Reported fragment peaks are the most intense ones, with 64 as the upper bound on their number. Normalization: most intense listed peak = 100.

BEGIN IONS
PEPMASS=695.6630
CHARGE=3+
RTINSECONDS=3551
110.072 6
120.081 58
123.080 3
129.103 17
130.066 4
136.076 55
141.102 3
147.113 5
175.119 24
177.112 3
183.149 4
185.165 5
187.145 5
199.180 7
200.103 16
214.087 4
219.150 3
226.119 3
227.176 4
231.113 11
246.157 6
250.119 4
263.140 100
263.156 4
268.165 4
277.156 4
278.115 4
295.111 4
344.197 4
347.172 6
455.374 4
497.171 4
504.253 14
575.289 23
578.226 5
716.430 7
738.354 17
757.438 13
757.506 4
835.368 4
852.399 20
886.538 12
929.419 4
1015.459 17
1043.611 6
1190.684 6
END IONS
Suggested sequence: FM(+15.99)DSVIFTLYNYASNQR (confident)
Mods: oxidation on M2
Elemental formula: C94H137N23O29S
Mass error: -0.1 ppm
Bonds covered: 8 of 16
Observed mass: 2083.967 Da
Residues the ladder does not order: F1-M2, D3-S4, V5-L9, S14-Q16
Fragment ions: 120.081 (immonium F); 136.076 (immonium Y); 175.119 (y1); 575.289 (y5); 852.399 (y7); 738.354 (y6); 1015.459 (y8); 504.253 (y4); 231.113 (b2-CH4SO); 578.226 (b5-H2O); 277.156 (int LY); 835.368 (y7-NH3); 295.111 (b2); 278.115 (int YN); 250.119 (int YN-CO); 497.171 (b4)

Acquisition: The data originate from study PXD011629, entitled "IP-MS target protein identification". Conditions of this sample: material: SDS-PAGE gel band of immunoprecipitate; treatment: immunoprecipitation with monoclonal antibody; extract: antibody pull-down, in-gel digest. Digestion: trypsin. Fragmentation by HCD.